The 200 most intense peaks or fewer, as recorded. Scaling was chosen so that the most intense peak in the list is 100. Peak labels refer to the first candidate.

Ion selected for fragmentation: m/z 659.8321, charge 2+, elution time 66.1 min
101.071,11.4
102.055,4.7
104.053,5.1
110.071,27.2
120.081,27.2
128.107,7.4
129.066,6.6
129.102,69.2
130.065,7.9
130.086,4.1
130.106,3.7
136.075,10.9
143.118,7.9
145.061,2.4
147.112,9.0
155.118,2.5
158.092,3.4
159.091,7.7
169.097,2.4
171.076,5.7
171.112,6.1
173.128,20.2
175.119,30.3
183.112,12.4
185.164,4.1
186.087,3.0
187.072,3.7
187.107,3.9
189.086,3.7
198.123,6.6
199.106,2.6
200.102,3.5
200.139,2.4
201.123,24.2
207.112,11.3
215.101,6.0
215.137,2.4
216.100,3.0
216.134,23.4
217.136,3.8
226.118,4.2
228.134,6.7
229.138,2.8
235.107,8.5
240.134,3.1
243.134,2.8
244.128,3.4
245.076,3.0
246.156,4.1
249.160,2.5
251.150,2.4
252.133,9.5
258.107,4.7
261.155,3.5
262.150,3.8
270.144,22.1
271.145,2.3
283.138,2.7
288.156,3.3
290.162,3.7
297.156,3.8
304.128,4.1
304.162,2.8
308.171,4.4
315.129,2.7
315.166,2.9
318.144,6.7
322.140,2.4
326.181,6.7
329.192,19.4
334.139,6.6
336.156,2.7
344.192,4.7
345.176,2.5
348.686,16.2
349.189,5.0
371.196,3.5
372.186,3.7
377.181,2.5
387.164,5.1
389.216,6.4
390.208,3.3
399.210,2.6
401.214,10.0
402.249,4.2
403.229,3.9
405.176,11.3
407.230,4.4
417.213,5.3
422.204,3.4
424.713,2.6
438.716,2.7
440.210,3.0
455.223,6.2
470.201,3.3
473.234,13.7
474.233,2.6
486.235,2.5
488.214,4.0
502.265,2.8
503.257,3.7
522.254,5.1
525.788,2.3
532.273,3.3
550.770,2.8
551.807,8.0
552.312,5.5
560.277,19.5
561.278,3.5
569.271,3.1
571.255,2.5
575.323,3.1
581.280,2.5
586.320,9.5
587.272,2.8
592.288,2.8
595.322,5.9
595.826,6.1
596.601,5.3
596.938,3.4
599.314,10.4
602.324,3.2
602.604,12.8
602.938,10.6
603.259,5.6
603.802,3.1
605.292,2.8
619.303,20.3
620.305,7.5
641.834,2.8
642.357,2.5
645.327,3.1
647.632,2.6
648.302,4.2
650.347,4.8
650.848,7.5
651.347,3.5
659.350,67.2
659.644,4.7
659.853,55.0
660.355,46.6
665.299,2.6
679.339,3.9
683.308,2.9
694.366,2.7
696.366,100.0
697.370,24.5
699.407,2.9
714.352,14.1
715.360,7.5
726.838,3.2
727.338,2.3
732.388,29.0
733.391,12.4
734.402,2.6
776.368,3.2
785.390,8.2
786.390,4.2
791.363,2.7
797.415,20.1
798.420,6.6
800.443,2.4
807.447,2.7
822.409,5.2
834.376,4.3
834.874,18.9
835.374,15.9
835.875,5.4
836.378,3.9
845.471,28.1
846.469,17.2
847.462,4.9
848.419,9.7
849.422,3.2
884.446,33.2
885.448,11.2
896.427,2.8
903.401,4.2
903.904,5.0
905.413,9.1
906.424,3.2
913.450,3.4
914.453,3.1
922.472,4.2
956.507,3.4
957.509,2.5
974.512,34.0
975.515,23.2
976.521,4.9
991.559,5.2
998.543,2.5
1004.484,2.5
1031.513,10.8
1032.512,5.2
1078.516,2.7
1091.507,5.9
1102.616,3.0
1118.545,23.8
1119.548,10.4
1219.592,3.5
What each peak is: 102.055 -> Imm-E, 120.081 -> Imm-F, 158.092 -> y1-NH3, 173.128 -> a2, 175.119 -> y1, 183.112 -> b2-H2O, 201.123 -> b2, 270.144 -> b3-H2O, 271.145 -> b3-H2O M+1, 288.156 -> b3, 304.128 -> int SFS-H2O, 304.162 -> y2, 318.144 -> int TSF-H2O, 322.140 -> int SFS, 336.156 -> int TSF, 348.686 -> y6++, 349.189 -> y6++ M+1, 390.208 -> y7-H2O++, 399.210 -> y7++, 401.214 -> y3, 417.213 -> b4-H2O, 502.265 -> y4, 522.254 -> b5, 550.770 -> y10-H2O++, 599.314 -> y5, 605.292 -> b6-H2O, 679.339 -> y6-NH3, 696.366 -> y6, 697.370 -> y6 M+1, 797.415 -> y7, 798.420 -> y7 M+1, 884.446 -> y8, 885.448 -> y8 M+1, 1031.513 -> y9, 1032.512 -> y9 M+1, 1118.545 -> y10, 1119.548 -> y10 M+1, 1219.592 -> y11
Rank 1: VTSFSTPPTPER
ID confidence: fairly confident, 90%
Could also be: none
Modifications: none
Molecular formula: C58H91N15O20
Bonds covered: 11 of 11
Neutral mass: 1317.650 Da
Order not shown by the fragments: none

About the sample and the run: Species listed for the study: Homo sapiens and Mus musculus. Digestion of the proteins employed trypsin. The mass spectrometer was Q Exactive.